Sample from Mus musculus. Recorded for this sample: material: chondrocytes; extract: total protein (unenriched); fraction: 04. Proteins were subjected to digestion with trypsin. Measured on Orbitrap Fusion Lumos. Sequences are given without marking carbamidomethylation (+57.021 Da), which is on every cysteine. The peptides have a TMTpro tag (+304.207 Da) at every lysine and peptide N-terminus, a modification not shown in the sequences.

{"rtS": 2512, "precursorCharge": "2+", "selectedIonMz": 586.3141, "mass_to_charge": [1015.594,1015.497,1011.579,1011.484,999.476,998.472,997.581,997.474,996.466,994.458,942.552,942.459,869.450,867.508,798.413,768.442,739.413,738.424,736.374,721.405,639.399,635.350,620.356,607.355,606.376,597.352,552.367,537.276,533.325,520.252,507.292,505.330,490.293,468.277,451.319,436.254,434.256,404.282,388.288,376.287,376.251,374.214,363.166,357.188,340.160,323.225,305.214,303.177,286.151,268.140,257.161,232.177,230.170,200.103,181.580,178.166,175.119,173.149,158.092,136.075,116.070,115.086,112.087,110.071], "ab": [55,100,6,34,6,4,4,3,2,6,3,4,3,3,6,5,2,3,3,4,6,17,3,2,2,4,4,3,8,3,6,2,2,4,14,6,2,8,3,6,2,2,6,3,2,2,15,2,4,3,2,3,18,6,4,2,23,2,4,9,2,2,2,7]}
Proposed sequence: MAQYAQR, probability 99%
Molecular formula: C44[13C]7H83N13[15N]2O14S; Calculated mass: 1170.6140 Da; Mass error: -0.3 ppm; Explained intensity: 23%; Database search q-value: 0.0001; Source protein: Exosome complex exonuclease RRP44 (Dis3, Q9CSH3); Measured neutral mass: 1170.614 Da
Matched peaks: Imm-R-NH3 = 112.087 | Imm-Y = 136.075 | y1-NH3 = 158.092 | y1 = 175.119 | y2-NH3 = 286.151 | y2 = 303.177 | tag ion = 305.214 | y3-NH3 = 357.188 | y3 = 374.214 | b1 = 436.254 | b2 = 507.292 | y4-NH3 = 520.252 | y4 = 537.276 | a3 = 607.355 | b3 = 635.350 | y6 = 736.374 | b4 = 798.413 | b5 = 869.450